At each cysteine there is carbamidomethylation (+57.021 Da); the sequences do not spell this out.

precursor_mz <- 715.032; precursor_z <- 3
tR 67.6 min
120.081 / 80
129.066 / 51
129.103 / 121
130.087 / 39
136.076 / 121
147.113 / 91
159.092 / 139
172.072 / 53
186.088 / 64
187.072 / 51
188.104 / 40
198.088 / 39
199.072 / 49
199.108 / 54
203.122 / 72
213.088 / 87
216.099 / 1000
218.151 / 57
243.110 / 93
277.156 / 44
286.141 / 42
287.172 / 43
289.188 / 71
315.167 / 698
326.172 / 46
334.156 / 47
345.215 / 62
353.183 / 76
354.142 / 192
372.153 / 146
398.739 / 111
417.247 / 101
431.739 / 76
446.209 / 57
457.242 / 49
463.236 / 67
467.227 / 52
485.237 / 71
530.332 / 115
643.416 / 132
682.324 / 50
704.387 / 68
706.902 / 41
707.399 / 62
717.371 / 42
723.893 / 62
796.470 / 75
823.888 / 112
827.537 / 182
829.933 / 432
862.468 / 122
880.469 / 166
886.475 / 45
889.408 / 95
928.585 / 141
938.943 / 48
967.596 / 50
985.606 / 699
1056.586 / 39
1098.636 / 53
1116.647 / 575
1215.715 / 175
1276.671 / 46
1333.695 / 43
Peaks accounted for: y1+ = 147.113, y2+ = 218.151, y7+ = 880.469, y11+ = 1276.671, y12+ = 1333.695, y13++ = 723.893, y15++ = 829.933, y16++ = 886.475, b2+ = 187.072, b4+ = 372.153, b5+ = 485.237, y1-H2O+ = 129.103, y1-NH3+ = 130.087, y5-NH3++ = 315.167, b4-H2O+ = 354.142, b5-H2O+ = 467.227, a3+ = 216.099, a5+ = 457.242, internal-GQ = 186.088, internal-PD = 213.088, internal-GGQ = 243.110, internal-DLG = 286.141, internal-IPD = 326.172, immonium W = 159.092
Proposed sequence: EGGQIPDLGPDALPHWELAK
Confidence: 0.90
Modifications: none
Matched intensity: 48%
Cleavages seen: 9 of 19
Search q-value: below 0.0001
Precursor neutral mass: 2142.074 Da
Probably mixed in: TNVMGTLALLQAAK, charge 2, m/z 715.91; its peaks: y3+ = 289.188, y4+ = 417.247, b4+ = 446.209, y5+ = 530.332, y6+ = 643.416, y8+ = 827.537, y9+ = 928.585, y10+ = 985.606, y11+ = 1116.647, y12+ = 1215.715

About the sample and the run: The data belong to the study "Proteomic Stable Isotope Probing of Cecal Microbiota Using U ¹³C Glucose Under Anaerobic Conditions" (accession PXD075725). Sample details: organism: mouse cecal microbiota; treatment: 100% U-13C glucose labelling; medium: deoxygenated M9 medium with 0.3 g/L sodium thioglycolate; setting: anaerobic incubation. Protease: trypsin. MS/MS on Orbitrap Fusion Lumos, fragmentation by HCD.